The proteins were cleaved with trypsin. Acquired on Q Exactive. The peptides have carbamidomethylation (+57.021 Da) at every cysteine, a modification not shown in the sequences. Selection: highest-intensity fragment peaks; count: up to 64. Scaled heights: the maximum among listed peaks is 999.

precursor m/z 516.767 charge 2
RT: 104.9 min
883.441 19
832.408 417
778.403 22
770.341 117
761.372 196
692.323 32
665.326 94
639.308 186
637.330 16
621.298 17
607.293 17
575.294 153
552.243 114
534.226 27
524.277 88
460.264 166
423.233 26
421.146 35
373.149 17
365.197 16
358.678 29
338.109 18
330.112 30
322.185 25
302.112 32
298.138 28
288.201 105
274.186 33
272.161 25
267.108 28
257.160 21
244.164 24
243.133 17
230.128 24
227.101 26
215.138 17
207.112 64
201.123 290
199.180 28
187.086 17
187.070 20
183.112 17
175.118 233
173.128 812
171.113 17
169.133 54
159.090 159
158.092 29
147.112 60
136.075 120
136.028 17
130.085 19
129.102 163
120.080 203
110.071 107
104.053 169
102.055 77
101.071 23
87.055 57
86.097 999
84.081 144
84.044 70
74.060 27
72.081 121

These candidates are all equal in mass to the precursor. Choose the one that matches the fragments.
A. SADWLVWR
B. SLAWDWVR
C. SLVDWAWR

SLAWDWVR, option B. Counting the matched b and y ions gives 2 for A, 8 for B and 3 for C.

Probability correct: 99%
Ion assignments: 86.10: L/I immonium | 173.13: a2+ | 832.41: y6+ | 201.12: b2+ | 175.12: y1+ | 761.37: y5+ | 460.26: y3+ | 159.09: W immonium | 575.29: y4+ | 72.08: V immonium | 274.19: y2+ | 302.11: WD internal | 158.09: y1-NH3+ | 272.16: b3+ | 244.16: a3+ | 257.16: y2-NH3+ | 373.15: AWD internal | 183.11: b2-H2O+